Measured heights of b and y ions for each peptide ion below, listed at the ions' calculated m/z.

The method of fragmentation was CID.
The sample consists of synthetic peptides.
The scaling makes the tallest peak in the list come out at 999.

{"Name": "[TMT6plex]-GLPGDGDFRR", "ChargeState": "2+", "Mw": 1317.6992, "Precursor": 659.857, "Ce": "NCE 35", "mass_to_charge": [1144.595, 1032.522, 988.494, 919.438, 841.425, 822.385, 726.398, 669.377, 650.337, 593.315, 572.801, 554.350, 478.288, 460.223, 400.276, 331.220, 287.192], "rel_int": [151, 3, 10, 32, 161, 6, 6, 322, 999, 10, 81, 6, 132, 19, 77, 3, 19], "ion": ["b9", "y9", "b8", "y8", "b7", "y7", "b6", "b5", "y5", "y4", "b9++", "b4", "y3", "y8++", "b2", "y2", "b1"]}

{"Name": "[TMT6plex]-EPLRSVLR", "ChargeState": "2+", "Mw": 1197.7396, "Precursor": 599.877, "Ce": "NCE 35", "mass_to_charge": [1024.635, 911.551, 840.541, 812.483, 743.489, 725.451, 630.405, 569.350, 512.821, 474.303, 456.266, 420.774, 387.271, 372.248, 363.229, 359.213, 288.203, 175.119], "rel_int": [593, 62, 624, 62, 62, 125, 62, 312, 281, 187, 156, 999, 62, 62, 62, 624, 31, 156], "ion": ["b7", "b6", "y7", "b5", "y6", "b4", "y5", "b3", "b7++", "y4", "b2", "y7++", "y3", "y6++", "b4++", "b1", "y2", "y1"]}

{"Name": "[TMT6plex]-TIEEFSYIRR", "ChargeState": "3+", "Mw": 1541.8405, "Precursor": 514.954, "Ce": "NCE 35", "mass_to_charge": [1212.635, 1099.551, 936.488, 849.456, 841.468, 702.387, 694.399, 684.872, 607.367, 606.822, 573.345, 550.279, 485.759, 444.302, 421.238, 347.703, 331.218, 304.187, 175.119], "rel_int": [20, 20, 40, 70, 10, 589, 609, 390, 70, 30, 360, 20, 470, 170, 999, 60, 70, 50, 140], "ion": ["y9", "y8", "b6", "b5", "y6", "b4", "y5", "b9++", "y4", "y9++", "b3", "y8++", "y7++", "b2", "y6++", "y5++", "b1", "y4++", "y1"]}

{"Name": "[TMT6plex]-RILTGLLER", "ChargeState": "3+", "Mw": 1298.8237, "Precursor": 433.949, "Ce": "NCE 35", "mass_to_charge": [883.593, 688.399, 587.351, 563.363, 530.330, 499.355, 442.300, 417.246, 386.271, 357.247, 344.703, 306.723, 304.162, 250.181, 193.639, 175.119], "rel_int": [20, 40, 80, 999, 20, 160, 80, 60, 40, 20, 10, 10, 20, 10, 20, 190], "ion": ["b6", "y6", "y5", "b8++", "y4", "b2", "b6++", "y3", "b1", "b4++", "y6++", "b3++", "y2", "b2++", "b1++", "y1"]}

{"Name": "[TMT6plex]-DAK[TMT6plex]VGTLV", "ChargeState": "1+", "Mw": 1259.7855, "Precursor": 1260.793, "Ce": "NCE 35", "mass_to_charge": [1143.714, 1030.630, 929.582, 916.603, 872.561, 845.566, 773.492, 416.234], "rel_int": [759, 370, 170, 999, 519, 110, 609, 10], "ion": ["b7", "b6", "b5", "y7", "b4", "y6", "b3", "b2"]}

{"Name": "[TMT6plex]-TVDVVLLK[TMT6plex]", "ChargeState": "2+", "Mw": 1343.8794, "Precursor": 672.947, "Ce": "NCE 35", "mass_to_charge": [1014.676, 969.618, 915.608, 856.534, 800.581, 743.450, 701.512, 644.382, 602.444, 545.313, 489.360, 430.286, 376.276, 331.218], "rel_int": [140, 170, 210, 290, 689, 310, 280, 290, 360, 999, 300, 160, 350, 150], "ion": ["y7", "b7", "y6", "b6", "y5", "b5", "y4", "b4", "y3", "b3", "y2", "b2", "y1", "b1"]}

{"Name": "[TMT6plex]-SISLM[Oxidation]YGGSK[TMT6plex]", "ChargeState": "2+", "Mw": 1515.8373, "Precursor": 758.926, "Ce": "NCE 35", "mass_to_charge": [1200.650, 1141.576, 1087.566, 1054.544, 1000.534, 997.523, 940.501, 887.449, 777.438, 740.414, 630.402, 600.828, 577.351, 544.286, 520.329, 517.318, 500.770, 463.308, 444.228, 430.286, 376.276, 317.202], "rel_int": [200, 190, 609, 70, 180, 150, 310, 400, 370, 999, 699, 70, 829, 50, 350, 519, 30, 180, 20, 549, 410, 400], "ion": ["y9", "b9", "y8", "b8", "y7", "b7", "b6", "y6", "b5", "y5", "b4", "y9++", "y4", "y8++", "y3", "b3", "y7++", "y2", "y6++", "b2", "y1", "b1"]}